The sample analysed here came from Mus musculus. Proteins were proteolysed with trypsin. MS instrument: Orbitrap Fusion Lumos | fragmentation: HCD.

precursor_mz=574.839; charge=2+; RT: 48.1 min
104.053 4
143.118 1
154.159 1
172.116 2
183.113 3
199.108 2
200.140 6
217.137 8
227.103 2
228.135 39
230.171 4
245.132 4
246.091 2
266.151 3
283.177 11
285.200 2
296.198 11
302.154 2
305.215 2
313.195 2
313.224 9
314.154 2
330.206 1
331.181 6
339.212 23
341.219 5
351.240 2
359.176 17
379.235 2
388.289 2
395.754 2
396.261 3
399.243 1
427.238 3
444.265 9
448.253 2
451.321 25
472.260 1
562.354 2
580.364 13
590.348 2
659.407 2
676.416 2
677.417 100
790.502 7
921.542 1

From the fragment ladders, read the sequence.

Precursor record: m/z 574.839 | charge 2+ | neutral mass 1147.663 Da.

Series: y; read from: C-terminus; start: water plus a proton (19.018):
y1 451.321: +432.303 = K(+304.21)
y2 580.364: +129.043 = E
y3 677.417: +97.053 = P
y4 790.502: +113.085 = L/I
y5 921.542: +131.040 = M
Step from the final y ion to the whole peptide (MH+): 227.13 = a gap consistent with A + R, or L/I + N, or Q + V

b series | from N-terminus | start H+ (1.007):
b? 228.135: +227.128 = a gap consistent with A + R, or L/I + N, or Q + V
b? 359.176: +131.041 = M
b? 472.260: +113.084 = L/I
What remains between the final b ion and the whole peptide (MH+, less water)? 658.40 = residues not identified by this step

What the steps support is <gap 227.128>MLPEK(+304.21); they leave the rest open. Mass does not tell L from I, so L stands for either.

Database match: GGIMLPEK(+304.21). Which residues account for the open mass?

Gap 227.128 -> GGI (227.127)
Peptide mass: 1147.660 Da (calculated).

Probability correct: 99%
Assigned peaks: 677.42 y3, 228.14 b3, 451.32 y1, 359.18 b4, 580.36 y2, 444.27 a5, 217.14 internal IM-CO, 790.50 y4, 200.14 a3, 331.18 a4, 104.05 imm(M), 245.13 internal IM, 305.22 intact tag, 199.11 internal PE-CO, 659.41 y3-H2O, 227.10 internal PE, 302.15 internal GIM, 562.35 y2-H2O, 395.75 y4 2+, 472.26 b5, 921.54 y5